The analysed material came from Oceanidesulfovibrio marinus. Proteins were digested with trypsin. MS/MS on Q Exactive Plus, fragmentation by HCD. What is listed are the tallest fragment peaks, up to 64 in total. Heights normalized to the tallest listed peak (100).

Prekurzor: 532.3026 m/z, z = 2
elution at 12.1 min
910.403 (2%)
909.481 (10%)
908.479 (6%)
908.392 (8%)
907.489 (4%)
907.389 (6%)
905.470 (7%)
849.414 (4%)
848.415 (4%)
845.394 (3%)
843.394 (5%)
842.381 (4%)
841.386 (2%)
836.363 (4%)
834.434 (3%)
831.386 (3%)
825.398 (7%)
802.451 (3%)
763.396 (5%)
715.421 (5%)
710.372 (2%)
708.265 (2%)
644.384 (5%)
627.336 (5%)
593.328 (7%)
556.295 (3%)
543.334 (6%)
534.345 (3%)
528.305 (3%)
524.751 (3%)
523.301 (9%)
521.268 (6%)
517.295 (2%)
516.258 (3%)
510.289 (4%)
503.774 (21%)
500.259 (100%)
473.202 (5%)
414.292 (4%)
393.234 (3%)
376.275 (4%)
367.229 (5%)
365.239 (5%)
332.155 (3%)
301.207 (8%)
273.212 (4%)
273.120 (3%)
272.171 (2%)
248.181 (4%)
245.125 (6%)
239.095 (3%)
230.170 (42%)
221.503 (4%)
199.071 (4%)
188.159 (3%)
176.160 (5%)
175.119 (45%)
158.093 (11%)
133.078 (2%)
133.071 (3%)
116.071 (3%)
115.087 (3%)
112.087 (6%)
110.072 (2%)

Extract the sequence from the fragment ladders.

The precursor is at m/z 532.3026, its charge is 2+, and its neutral mass is 1062.591 Da.

y series | from C-terminus | start H2O + H+ (19.018):
y1 175.119: +156.101 = R
y ion 521.268: +346.149 = a gap of unknown composition
y ion 763.396: +242.128 = a gap consistent with E + L/I
How far from the last y ion to MH+? 300.20 = A with the terminal +229.16

b ions read from the N-terminal end; the starting point is a proton (1.007):
b1 301.207: +300.200 = A with the terminal +229.16
b2 414.292: +113.085 = L/I
b3 543.334: +129.042 = E
b4 644.384: +101.050 = T
b5 715.421: +71.037 = A
b6 802.451: +87.030 = S
Interval from the last b ion to the full peptide (MH+ less H2O): 243.14 = a gap consistent with R + S

Given the precursor mass, the b ion at 802.451 and the y ion at 175.119 break bonds that are 87.04 apart: S

So the match is [TMT6plex]-ALETASSR, and its mass works out to 1062.587 Da. Note that the steps do not separate L from I.

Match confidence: 99%
Fragment assignments: 112.09 = imm(R-NH3), 158.09 = y1-NH3, 175.12 = y1, 230.17 = tag ion, 245.13 = y2-NH3, 273.21 = a1, 301.21 = b1, 332.16 = y3-NH3, 414.29 = b2, 521.27 = y5, 523.30 = parent-H2O++, 543.33 = b3, 644.38 = b4, 715.42 = b5, 763.40 = y7, 802.45 = b6